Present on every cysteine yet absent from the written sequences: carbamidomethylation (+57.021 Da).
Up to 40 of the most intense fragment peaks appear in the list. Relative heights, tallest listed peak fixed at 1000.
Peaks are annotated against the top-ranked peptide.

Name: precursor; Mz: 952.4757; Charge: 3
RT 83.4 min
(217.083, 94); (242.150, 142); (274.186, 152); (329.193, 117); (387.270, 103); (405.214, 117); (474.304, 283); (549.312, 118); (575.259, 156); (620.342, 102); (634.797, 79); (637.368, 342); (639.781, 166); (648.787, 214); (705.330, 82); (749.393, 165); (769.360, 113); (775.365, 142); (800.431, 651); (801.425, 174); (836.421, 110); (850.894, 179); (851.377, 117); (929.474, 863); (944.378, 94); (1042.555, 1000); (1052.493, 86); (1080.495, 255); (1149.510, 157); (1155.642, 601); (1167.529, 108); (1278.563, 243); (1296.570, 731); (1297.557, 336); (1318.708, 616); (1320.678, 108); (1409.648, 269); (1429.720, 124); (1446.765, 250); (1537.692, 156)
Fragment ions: y2 +VR at 274.186, y3 +L at 387.270, y4 +S at 474.304, y5 +Y at 637.368, y6 +Y at 800.431, y7 +E at 929.474, y8 +L at 1042.555, y9 +L at 1155.642, y10 +Y at 1318.708, y11 +Q at 1446.765, b5 at 549.312, b6 +A at 620.342, b7 +E at 749.393, b8 +S at 836.421, b10 +DE at 1080.495, b11 +S at 1167.529, b12 +E at 1296.570, b12^2 at 648.787, b13 +I at 1409.648, b13^2 at 705.330, b14 +Q at 1537.692, b14^2 at 769.360, b15^2 +Y at 850.894, y11-NH3 at 1429.720, b11-H2O at 1149.510, b11-H2O^2 at 575.259, b12-H2O at 1278.563, b12-H2O^2 at 639.781, a10 at 1052.493, internal-ES at 217.083, internal-IQ at 242.150, internal-IQY at 405.214
Peptide call: VLHAQAESDESEIQYLLEYYSLVR
Assignment confidence: 0.99
Formula: C128H195N31O43
Mass error: +1.0 ppm
Cleavages seen: 17 of 23
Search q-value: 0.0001
Species: Aspergillus brasiliensis
Measured neutral mass: 2854.405 Da
Order not shown by the fragments: V1-Q5, D9-E10, V23-R24

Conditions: The sample was taken from Aspergillus brasiliensis CBS 101740. Sample details: strain: CBS 101740; material: conidia; treatment: pulsed light; dose: 1.24 J/cm2. The protein sample was treated with trypsin for digestion. The mass spectrometer was Q Exactive HF.